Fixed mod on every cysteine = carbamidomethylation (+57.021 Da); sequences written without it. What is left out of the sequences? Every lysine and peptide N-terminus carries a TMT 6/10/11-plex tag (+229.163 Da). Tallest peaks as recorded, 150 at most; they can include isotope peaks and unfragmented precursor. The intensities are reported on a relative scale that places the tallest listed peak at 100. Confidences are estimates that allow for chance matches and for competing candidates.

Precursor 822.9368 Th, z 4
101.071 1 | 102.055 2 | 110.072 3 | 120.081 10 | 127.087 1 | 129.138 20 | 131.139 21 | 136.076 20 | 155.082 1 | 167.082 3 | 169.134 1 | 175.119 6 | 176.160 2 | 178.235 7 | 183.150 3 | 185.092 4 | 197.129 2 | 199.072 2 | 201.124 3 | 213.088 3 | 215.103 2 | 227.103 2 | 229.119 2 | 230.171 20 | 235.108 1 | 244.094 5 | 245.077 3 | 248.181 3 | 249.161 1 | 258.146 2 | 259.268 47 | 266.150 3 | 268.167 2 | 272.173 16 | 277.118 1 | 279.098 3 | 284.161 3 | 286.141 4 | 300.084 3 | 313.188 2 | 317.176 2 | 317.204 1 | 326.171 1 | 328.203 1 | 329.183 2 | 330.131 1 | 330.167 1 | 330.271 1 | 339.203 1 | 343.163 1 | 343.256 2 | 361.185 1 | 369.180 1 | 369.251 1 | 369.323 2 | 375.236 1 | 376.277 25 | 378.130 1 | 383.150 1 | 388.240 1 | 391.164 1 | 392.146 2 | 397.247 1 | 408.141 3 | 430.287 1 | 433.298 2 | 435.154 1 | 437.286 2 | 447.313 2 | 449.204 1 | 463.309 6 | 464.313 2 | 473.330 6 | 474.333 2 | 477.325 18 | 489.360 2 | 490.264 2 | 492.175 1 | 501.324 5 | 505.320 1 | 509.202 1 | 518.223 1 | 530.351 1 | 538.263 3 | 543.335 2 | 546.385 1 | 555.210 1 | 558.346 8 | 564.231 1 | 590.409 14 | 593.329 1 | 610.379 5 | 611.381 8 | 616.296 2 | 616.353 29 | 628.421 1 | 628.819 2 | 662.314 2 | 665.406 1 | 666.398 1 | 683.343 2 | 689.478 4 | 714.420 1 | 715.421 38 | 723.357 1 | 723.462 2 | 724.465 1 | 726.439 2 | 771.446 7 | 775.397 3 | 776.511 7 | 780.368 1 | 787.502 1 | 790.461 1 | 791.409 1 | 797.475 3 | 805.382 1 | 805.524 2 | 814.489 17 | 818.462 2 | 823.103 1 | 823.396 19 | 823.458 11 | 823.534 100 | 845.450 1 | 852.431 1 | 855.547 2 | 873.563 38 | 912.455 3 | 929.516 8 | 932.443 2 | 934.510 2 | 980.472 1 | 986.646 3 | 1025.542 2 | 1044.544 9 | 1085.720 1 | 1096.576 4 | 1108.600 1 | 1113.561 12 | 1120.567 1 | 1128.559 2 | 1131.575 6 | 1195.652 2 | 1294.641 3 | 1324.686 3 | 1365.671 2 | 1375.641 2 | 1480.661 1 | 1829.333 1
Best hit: SALDVVDDSYANGIYDEFVIPSVITK (confidence 99%)
Mods: only the fixed ones
Elemental formula: C144[13C]8H236N30[15N]2O48
Residues the ladder does not order: N12-F18
Marked peaks: immonium E 102.055, immonium F 120.081, tag reporter 129.138, tag reporter 131.139, immonium Y 136.076, int(PS-H2O) 167.082, int(PS) 185.092, int(LD-CO) 201.124, int(DV) 215.103, int(LD) 229.119, intact tag 230.171, int(YA) 235.108, int(DE) 245.077, int(PSV-H2O) 266.150, int(EF) 277.118, int(YD) 279.098, int(PSV) 284.161, b1 317.204, int(VDD) 330.131, y1 376.277, b2 388.240, int(DEF) 392.146, int(VIPS) 397.247, int(YDE) 408.141, y6^2+ 437.286, int(GIYD) 449.204, a3 473.330, a3 M+1 474.333, y2 477.325, b3 501.324, int(YDEF) 555.210, y3 590.409, b4 616.353, y4 689.478, b5 715.421, y5 776.511, b6 814.489, y6-H2O 855.547, y6 873.563, b7 929.516, y7 986.646, b8 1044.544, y8 1085.720, b9-H2O 1113.561, b9 1131.575, b10 1294.641, b11 1365.671

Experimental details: The sample originates from Bacillus subtilis PY79. Sample details: strain: PY79; material: mature spores; extract: high pH reversed-phase peptide fraction; fraction: 3. Proteins were subjected to digestion with trypsin. Source instrument: Orbitrap Fusion.